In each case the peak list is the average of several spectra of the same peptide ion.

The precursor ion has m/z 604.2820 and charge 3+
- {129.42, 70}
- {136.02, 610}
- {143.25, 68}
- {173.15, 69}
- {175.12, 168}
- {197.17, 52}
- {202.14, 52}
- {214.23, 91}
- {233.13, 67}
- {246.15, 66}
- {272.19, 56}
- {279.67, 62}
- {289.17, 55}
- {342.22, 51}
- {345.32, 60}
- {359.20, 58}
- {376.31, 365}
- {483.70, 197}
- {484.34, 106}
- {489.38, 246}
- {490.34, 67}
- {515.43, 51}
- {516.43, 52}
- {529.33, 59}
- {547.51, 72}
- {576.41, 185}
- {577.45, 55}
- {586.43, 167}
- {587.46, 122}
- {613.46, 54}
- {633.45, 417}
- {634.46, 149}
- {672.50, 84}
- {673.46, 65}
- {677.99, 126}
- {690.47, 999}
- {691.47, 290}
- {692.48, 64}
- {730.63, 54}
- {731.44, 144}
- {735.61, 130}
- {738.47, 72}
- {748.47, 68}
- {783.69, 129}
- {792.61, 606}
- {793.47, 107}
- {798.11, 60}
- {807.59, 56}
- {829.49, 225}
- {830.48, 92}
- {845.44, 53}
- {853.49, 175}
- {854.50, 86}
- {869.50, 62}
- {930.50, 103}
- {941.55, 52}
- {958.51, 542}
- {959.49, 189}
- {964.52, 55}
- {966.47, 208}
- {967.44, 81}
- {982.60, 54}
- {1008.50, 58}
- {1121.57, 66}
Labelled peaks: 690.47 y7 | 136.02 imm(Y) | 792.61 y14²⁺ | 958.51 b9 | 633.45 y6 | 376.31 y3 | 691.47 y7 M+1 | 489.38 y4 | 829.49 b8 | 959.49 b9 M+1 | 576.41 y5 | 853.49 y8 | 175.12 y1 | 634.46 y6 M+1 | 735.61 y13²⁺ | 783.69 y14-H2O²⁺ | 677.99 y12²⁺ | 830.48 b8 M+1 | 854.50 y8 M+1 | 672.50 y7-H2O | 490.34 y4 M+1 | 1121.57 b10 | 272.19 y2-NH3 | 964.52 y9-H2O | 289.17 y2 | 577.45 y5 M+1 | 613.46 b6 | 982.60 y9 | 342.22 b4
Putative peptide: GGINDRTDEYGGSLSNR 99%
Matched intensity: 69%; Bonds covered: 13 of 16; Residues the ladder does not order: G1-I3, T7-D8

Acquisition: The sample material stems from Zea mays. Peptides were fragmented with HCD. Fragment m/z values are accurate only to about 0.5.